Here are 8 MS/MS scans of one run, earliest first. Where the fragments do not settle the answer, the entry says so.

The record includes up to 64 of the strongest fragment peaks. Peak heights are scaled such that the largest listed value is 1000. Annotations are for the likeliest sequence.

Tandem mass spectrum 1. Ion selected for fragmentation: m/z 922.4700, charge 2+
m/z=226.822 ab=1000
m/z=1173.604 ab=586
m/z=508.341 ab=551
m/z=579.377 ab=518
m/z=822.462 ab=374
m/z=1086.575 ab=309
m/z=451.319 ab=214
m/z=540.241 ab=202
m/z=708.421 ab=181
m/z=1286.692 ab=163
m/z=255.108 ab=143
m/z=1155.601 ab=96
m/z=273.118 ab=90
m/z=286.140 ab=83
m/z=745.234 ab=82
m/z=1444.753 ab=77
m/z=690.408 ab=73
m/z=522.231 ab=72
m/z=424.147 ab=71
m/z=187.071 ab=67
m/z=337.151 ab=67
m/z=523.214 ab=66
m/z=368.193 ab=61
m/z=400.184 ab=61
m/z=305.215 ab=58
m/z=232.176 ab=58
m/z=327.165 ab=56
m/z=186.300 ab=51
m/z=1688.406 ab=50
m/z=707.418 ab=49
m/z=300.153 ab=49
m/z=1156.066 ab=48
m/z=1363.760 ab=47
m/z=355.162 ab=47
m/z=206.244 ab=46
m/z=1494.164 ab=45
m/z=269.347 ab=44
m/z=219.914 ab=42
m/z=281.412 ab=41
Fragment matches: y1 +K[TMTpro] 451.32, y2 +G 508.34, y3 +A 579.38, y4 +E 708.42, y5 +N 822.46, y7 +YT 1086.58, y8 +S 1173.60, y9 +I 1286.69, y11 +GT 1444.75, b2 +DA 187.07, b3 +V 286.14, b4 +N 400.18, y4-H2O 690.41, y8-H2O 1155.60, b6-H2O 540.24, NGT-H2O internal 255.11, NGT internal 273.12, intact tag 305.22
Candidate peptides:
  DAVNGTISYTNEAGK[TMTpro] (99%)

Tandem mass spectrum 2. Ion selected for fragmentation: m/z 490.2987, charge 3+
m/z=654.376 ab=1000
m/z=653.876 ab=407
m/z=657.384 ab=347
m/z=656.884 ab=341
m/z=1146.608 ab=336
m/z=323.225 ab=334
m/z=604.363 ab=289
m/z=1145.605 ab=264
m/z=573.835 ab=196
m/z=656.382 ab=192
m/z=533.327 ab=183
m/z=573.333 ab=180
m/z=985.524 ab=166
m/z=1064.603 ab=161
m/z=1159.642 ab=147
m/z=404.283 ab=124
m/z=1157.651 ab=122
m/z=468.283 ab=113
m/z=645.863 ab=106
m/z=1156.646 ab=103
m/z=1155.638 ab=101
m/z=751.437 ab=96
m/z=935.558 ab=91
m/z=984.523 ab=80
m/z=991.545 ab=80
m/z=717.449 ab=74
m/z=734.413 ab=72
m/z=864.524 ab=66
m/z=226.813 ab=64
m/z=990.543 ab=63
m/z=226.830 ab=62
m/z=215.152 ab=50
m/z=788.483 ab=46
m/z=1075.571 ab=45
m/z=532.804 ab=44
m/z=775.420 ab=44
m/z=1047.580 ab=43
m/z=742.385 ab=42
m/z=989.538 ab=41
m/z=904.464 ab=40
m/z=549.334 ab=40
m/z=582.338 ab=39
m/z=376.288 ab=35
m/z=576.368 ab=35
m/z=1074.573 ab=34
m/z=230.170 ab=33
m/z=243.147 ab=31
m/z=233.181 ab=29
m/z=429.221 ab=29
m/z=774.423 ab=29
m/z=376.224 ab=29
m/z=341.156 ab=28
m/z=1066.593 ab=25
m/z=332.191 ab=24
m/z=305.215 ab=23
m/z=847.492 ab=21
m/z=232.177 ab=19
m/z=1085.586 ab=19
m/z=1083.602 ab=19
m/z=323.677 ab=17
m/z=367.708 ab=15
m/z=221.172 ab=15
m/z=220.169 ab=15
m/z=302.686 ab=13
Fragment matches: y3 +NWK[TMTpro] 751.44, y3^2 376.22, y4 +L 864.52, y5 +A 935.56, y5^2 468.28, b2 +[TMTpro]-LD 533.33, b3 +A 604.36, b4 +L 717.45, y3-NH3 734.41, y3-NH3^2 367.71, y4-NH3 847.49, a3 576.37, intact tag 305.22
Candidate peptides:
  [TMTpro]-LDALNWK[TMTpro] selected as M+1 (80%)
  other (20%)

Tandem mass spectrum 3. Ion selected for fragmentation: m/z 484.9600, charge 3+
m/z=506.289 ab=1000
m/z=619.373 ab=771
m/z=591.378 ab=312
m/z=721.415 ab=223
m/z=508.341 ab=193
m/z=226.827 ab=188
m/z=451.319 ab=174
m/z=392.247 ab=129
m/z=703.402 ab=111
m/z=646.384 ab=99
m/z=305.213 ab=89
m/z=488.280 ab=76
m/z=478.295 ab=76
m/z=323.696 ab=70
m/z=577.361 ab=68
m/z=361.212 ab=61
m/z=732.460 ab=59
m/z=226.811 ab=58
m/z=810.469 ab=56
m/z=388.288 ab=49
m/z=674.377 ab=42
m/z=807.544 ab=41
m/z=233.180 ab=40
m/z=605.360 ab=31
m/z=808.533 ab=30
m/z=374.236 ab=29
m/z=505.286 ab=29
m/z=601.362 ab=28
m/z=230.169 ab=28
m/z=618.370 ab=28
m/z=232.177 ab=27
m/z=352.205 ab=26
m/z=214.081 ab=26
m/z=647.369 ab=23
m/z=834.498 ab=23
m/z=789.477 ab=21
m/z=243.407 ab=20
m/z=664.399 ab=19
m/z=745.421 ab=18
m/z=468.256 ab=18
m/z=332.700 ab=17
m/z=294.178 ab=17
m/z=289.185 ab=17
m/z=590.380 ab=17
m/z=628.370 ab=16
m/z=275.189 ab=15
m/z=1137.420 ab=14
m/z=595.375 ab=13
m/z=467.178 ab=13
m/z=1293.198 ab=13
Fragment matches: y1 +K[TMTpro] 451.32, y2 +G 508.34, y3 +S[Dehydrated] 577.36, y3^2 289.19, y4 +S 664.40, y4^2 332.70, y5 +G 721.42, y5^2 361.21, y6 +L 834.50, b1 +[TMTpro]-S 392.25, b2 +N 506.29, b3 +L 619.37, b4 +L 732.46, b5 +G 789.48, y4-H2O 646.38, y4-NH3 647.37, y4-H2O^2 323.70, y5-H2O 703.40, y5-H2O^2 352.21, b2-H2O 488.28, b3-H2O 601.36, a2 478.30, a3 591.38, GSS[Dehydrated] internal 214.08, intact tag 305.21
Candidate peptides:
  [TMTpro]-SNLLGSS[Dehydrated]GK[TMTpro] (55%)
  [TMTpro]-SNLLGS[Dehydrated]SGK[TMTpro] (30%)
These differ only in where the modification sits.

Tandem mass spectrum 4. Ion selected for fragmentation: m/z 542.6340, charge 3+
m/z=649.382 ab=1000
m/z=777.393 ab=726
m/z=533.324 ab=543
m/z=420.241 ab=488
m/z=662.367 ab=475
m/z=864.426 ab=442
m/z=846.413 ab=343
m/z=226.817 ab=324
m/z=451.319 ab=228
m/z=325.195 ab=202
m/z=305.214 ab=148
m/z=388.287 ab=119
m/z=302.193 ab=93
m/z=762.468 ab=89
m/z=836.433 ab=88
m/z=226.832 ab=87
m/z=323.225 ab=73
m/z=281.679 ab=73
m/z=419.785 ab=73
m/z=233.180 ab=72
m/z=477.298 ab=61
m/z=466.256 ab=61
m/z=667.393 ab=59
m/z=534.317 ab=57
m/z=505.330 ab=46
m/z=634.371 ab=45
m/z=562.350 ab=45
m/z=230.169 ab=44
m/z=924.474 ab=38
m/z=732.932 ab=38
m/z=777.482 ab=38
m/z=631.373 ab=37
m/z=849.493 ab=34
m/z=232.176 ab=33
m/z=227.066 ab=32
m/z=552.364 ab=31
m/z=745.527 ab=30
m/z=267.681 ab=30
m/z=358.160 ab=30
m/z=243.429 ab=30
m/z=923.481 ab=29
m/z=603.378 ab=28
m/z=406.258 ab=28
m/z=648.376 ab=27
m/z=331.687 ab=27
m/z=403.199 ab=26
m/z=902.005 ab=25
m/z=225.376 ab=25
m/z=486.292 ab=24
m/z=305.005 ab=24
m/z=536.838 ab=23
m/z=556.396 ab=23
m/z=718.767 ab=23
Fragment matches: y1 +K[TMTpro] 451.32, y2 +T 552.36, y3 +D[Dehydrated] 649.38, y3^2 325.20, y4 +I 762.47, y5 +S 849.49, b1 +[TMTpro]-D 420.24, b2 +L 533.32, b3 +E 662.37, b4 +D 777.39, b5 +S 864.43, y2-H2O^2 267.68, y3-H2O 631.37, b5-H2O 846.41, a2 505.33, a3 634.37, a5 836.43, LED internal 358.16, intact tag 305.21
Candidate peptides:
  [TMTpro]-DLEDSID[Dehydrated]TK[TMTpro] (60%)
  [TMTpro]-DLEDSIDT[Dehydrated]K[TMTpro] (30%)
These differ only in where the modification sits.
From protein: Prepilin-type N-terminal cleavage/methylation domain-containing protein (Bd2210, Q6ML13)

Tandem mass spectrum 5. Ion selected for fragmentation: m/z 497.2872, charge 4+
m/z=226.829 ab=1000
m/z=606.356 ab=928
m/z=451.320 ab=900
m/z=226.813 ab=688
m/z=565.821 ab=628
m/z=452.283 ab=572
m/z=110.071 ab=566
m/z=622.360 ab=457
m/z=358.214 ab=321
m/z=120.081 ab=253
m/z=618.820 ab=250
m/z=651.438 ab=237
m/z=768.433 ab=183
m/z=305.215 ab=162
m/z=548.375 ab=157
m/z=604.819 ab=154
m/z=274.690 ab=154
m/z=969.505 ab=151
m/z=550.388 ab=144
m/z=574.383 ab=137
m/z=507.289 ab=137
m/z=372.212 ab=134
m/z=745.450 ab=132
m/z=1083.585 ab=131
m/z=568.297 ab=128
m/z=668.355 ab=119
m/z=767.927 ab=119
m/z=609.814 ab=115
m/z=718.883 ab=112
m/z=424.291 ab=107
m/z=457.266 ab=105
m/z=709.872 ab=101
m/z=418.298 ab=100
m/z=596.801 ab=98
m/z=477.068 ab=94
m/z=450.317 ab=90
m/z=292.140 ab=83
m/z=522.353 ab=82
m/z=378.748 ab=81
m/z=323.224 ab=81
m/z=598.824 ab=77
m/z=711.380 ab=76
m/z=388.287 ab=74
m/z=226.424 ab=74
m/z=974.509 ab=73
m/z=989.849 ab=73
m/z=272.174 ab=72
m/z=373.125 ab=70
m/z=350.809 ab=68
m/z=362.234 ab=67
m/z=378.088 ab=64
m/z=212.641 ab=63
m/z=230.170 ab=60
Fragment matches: y1 +K[TMTpro] 451.32, y2 +V 550.39, y3 +T 651.44, y8^2 565.82, y9^2 +L 622.36, y12^2 +PGH 767.93, b1 +[TMTpro]-F 452.28, b3 +PG 606.36, b4^2 +H 372.21, b6^2 +LG 457.27, b8^2 +AE[Cation:Na] 568.30, b9^2 +T 618.82, b10^2 +V 668.36, b11^2 +T 718.88, b9-H2O^2 609.81, b11-H2O^2 709.87, a1 424.29, PGH internal 292.14, immonium H 110.07, immonium F 120.08, intact tag 305.22, y12^2 13C 768.43
Candidate peptides:
  [TMTpro]-FPGHLGAETVTVK[TMTpro] + a sodium ion in place of a proton (+21.982 Da) (site open) (90%)
From protein: Large ribosomal subunit protein uL3 (rplC, Q6MJ15)

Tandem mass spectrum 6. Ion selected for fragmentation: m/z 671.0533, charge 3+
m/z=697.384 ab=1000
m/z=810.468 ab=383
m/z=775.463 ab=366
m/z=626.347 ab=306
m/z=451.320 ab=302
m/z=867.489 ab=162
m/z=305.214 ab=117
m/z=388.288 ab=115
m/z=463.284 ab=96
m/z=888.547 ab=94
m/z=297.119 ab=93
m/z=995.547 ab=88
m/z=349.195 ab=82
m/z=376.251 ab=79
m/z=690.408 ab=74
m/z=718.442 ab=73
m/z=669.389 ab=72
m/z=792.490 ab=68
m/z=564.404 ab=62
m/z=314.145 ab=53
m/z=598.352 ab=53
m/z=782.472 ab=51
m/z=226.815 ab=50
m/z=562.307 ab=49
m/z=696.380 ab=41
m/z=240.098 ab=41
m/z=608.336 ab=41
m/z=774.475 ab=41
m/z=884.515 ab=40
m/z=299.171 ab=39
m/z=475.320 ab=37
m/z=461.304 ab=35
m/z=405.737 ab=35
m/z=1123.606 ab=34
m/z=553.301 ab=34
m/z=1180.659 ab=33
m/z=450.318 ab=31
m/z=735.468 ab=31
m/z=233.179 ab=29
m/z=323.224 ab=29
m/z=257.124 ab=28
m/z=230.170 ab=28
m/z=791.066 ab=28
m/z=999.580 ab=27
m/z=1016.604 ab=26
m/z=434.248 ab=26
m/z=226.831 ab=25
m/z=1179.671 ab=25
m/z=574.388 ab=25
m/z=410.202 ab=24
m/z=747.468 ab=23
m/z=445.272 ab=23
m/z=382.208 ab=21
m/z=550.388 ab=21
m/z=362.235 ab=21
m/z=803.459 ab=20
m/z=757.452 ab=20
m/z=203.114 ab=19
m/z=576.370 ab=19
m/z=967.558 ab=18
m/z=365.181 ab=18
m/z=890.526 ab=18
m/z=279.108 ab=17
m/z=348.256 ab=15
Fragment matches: none
Candidate peptides: unidentified

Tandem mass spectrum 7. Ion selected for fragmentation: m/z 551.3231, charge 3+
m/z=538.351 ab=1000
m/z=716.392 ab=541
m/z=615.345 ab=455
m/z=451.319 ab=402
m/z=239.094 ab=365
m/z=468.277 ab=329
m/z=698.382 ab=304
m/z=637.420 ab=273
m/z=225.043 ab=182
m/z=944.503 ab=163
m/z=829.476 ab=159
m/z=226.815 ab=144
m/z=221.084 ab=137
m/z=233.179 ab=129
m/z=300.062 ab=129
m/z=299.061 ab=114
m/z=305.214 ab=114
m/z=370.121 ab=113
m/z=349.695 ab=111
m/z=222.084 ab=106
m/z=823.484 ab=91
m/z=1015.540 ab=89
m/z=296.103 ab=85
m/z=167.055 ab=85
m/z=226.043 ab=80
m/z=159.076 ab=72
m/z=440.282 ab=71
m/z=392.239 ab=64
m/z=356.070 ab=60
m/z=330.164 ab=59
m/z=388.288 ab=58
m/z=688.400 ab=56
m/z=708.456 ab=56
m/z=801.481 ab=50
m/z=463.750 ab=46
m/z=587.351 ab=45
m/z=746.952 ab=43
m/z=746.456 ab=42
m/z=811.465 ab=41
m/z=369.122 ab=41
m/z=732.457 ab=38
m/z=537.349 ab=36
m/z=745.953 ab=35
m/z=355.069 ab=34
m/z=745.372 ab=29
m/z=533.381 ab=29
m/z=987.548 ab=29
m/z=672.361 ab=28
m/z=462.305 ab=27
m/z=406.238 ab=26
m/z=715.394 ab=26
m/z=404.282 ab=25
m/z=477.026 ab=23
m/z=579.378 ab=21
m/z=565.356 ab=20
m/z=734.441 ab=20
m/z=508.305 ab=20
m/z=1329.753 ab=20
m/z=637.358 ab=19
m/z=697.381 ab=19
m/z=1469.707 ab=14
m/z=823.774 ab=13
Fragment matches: y1 +K[TMTpro] 451.32, y2 +S 538.35, y3 +V 637.42, y4 +A 708.46, y5 +N[Deamidated] 823.48, b1 +[TMTpro]-Y 468.28, b2 +F 615.35, b3 +T 716.39, b4 +L 829.48, b5 +N[Deamidated] 944.50, b6 +A 1015.54, b3-H2O 698.38, b4-H2O 811.47, a1 440.28, a2 587.35, a3 688.40, a4 801.48, a6 987.55, TLN[Deamidated] internal 330.16, intact tag 305.21
Candidate peptides:
  [TMTpro]-YFTLN[Deamidated]AVSK[TMTpro] (99%)

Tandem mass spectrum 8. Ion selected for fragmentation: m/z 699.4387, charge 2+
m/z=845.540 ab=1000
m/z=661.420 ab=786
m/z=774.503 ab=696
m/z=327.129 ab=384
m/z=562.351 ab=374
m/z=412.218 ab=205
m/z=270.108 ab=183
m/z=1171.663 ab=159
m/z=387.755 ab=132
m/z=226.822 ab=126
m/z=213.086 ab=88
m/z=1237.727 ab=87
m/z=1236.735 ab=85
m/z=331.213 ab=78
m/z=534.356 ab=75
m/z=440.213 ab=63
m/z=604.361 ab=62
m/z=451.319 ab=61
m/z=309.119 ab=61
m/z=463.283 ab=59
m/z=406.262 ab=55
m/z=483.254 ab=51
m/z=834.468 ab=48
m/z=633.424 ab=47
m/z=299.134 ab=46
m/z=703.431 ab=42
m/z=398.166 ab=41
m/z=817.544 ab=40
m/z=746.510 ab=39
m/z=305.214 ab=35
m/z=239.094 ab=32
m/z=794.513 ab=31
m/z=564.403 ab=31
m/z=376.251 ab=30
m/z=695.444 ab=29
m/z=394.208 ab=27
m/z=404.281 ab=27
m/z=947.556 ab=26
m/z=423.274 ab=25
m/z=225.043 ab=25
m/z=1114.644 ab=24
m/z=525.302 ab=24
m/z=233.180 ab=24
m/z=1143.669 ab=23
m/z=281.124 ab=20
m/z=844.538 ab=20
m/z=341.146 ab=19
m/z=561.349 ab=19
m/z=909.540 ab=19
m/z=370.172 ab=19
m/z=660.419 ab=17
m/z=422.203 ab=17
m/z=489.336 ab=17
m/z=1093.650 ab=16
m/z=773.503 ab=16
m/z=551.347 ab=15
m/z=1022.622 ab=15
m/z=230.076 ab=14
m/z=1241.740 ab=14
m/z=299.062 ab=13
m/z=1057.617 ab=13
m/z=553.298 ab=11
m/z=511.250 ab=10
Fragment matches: y1 +K[TMTpro] 451.32, y2 +L 564.40, y3 +M 695.44, y4 +V 794.51, y5 +N[Deamidated] 909.54, y6 +L 1022.62, b1 +[TMTpro]-A 376.25, b2 +L 489.34, b3 +N[Deamidated] 604.36, b4 +V 703.43, b5 +M 834.47, b6 +L 947.56, intact tag 305.21
Candidate peptides:
  [TMTpro]-ALN[Deamidated]VMLK[TMTpro] (85%)
  other (15%)

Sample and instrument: Enzymatic digestion was performed using trypsin. Spectra from Orbitrap Fusion Lumos.